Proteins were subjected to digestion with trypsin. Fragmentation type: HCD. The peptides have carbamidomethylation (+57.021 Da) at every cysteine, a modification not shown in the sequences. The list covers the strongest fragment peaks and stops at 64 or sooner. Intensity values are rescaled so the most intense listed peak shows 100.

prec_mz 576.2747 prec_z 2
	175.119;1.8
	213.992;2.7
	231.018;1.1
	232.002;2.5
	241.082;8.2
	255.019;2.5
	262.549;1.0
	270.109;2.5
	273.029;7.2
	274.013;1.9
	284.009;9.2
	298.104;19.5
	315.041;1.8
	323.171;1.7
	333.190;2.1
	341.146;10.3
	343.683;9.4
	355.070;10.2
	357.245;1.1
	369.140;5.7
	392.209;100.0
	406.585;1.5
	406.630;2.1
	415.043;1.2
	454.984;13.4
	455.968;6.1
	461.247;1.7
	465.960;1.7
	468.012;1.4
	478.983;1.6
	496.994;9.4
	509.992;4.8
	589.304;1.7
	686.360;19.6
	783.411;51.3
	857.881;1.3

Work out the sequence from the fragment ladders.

A neutral mass of 1150.535 Da follows from the precursor at m/z 576.2747 with charge 2+.

y ladder from the C-terminus, baseline water + proton = 19.018:
y1 175.119: +156.101 = R
y3 333.190: +158.071 = a gap, perhaps A + S, or G + T
y4 461.247: +128.057 = Q
y5 589.304: +128.057 = Q
y6 686.360: +97.056 = P
y7 783.411: +97.051 = P
Difference between MH+ and the last y ion: 368.13 = an unresolved gap

Here is the b series, read from the N-terminus and starting from a proton (1.007):
b ion 241.082: +240.075 = an unresolved gap
b ion 298.104: +57.022 = G
b ion 369.140: +71.036 = A

Partial sequence: <gap 240.075>GAPPQQ<gap 158.071>R.

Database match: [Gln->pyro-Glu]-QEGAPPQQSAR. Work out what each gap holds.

Gap 240.075 -> [Gln->pyro-Glu]-QE (240.075)
Gap 158.071 -> SA (158.069)
The whole peptide comes to 1150.537 Da, against 1150.535 measured.

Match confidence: 0.99
Explained peaks:
y1	175.12
y3	333.19
y4	461.25
y5	589.30
y6	686.36
y6^2	343.68
y7	783.41
y7^2	392.21
b2	241.08
b3	298.10
b4	369.14
a3	270.11
a4	341.15
int PPQ	323.17